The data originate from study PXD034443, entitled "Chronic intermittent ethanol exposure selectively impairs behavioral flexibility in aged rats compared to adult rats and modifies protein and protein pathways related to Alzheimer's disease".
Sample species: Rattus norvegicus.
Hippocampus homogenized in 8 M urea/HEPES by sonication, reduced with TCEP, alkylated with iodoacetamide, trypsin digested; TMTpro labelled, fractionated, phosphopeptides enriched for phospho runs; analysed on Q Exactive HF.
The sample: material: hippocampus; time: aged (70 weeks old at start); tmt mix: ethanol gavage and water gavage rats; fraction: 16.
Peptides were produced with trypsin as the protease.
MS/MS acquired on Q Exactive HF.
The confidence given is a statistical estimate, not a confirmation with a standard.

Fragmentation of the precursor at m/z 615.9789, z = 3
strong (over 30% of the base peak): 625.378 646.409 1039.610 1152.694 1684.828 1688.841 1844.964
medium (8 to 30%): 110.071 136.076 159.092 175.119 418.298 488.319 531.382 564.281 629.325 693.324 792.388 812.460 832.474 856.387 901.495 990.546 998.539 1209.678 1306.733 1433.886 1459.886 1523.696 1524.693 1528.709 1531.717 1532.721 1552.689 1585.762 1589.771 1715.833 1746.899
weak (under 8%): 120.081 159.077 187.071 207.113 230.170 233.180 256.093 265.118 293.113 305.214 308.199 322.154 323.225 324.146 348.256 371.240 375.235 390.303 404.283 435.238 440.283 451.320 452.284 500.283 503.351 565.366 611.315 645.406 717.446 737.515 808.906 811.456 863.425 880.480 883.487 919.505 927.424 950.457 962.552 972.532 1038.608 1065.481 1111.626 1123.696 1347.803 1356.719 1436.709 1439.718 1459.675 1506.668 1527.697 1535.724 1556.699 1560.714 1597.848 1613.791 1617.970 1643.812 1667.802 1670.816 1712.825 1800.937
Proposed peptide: [TMTpro]-LLDADSAYEELM[Oxidation]R - 0.99
PTMs: a TMTpro tag on the N-terminus and oxidation on M12
Explained intensity: 24%
From protein: Protein piccolo (Pclo, Q9JKS6)
Residues: 2005-2017
Protein's organism: Rattus norvegicus
Observed mass: 1844.915 Da
Assignments:
646.409 → b3+
136.076 → Y immonium
792.388 → y6-CH4SO+
629.325 → y5-CH4SO+
832.474 → b5+
418.298 → b1+
693.324 → y5+
531.382 → b2+
856.387 → y6+
901.495 → b6-H2O+
990.546 → b7+
175.119 → y1+
564.281 → y4+
863.425 → y7-CH4SO+
500.283 → y4-CH4SO+
972.532 → b7-H2O+
919.505 → b6+
950.457 → y8-CH4SO+
305.214 → cleaved tag
927.424 → y7+
435.238 → y3+
371.240 → y3-CH4SO+
717.446 → b4+
962.552 → a7+
1065.481 → y9-CH4SO+
390.303 → a1+
322.154 → y2+